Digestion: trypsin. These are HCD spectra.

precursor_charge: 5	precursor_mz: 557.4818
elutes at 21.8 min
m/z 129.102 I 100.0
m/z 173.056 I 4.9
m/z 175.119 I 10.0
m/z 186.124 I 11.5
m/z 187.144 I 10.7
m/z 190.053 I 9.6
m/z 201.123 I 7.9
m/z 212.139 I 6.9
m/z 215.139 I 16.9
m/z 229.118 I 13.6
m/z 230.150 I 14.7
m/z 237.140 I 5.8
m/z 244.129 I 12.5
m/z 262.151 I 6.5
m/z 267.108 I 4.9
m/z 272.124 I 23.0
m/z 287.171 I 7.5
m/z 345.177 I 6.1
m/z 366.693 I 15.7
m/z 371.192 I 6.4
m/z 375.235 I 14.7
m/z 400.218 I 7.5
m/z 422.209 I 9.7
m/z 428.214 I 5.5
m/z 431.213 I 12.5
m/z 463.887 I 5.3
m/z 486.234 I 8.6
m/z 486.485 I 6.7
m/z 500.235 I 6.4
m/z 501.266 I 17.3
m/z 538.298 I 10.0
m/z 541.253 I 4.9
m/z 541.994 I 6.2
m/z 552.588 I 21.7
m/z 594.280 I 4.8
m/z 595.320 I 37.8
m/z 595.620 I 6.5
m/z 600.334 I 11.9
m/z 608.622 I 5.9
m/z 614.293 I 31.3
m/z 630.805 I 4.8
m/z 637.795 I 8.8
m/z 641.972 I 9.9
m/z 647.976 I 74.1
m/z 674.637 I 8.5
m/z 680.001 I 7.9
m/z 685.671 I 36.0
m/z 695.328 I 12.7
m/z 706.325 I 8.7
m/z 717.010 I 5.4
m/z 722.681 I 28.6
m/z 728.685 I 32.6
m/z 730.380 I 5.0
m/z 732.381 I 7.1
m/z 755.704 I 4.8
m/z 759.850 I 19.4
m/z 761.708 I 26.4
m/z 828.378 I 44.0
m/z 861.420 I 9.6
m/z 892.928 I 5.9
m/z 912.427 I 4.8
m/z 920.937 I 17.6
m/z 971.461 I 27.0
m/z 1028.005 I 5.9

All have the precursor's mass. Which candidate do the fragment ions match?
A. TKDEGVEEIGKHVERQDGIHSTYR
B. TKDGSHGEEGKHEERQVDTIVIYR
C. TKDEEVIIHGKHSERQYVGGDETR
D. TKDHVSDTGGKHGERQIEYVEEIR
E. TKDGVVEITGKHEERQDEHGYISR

Best fit: E
Matching the b and y ions to the spectrum gives 3 for A, 3 for B, 3 for C, 4 for D and 27 for E.

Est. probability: 99%
Peaks accounted for: 647.976 y16(3+); 828.378 y13(2+); 595.320 y5; 685.671 y17(3+); 728.685 y18(3+); 614.293 y15(3+); 971.461 y16(2+); 761.708 y19(3+); 272.124 internal DGV; 552.588 y13(3+); 759.850 y12(2+); 920.937 y15(2+); 501.266 b5; 215.139 internal IT; 366.693 y6(2+); 230.150 b2; 375.235 y3; 229.118 internal VE; 695.328 y11(2+); 244.129 internal KD; 431.213 y7(2+); 600.334 b6; 186.124 internal GK; 187.144 internal IT-CO; 538.298 y4; 175.119 y1; 422.209 y7-H2O(2+); 861.420 y7; 201.123 internal IS; 400.218 internal KDGV; 287.171 internal TGK; 732.381 y6; 212.139 b2-H2O; 262.151 y2; 371.192 internal DGVV; 345.177 b3; 1028.005 y17(2+); 463.887 y11(3+); 267.108 internal HE; 173.056 internal DG; 912.427 y15-NH3(2+); 630.805 y10(2+)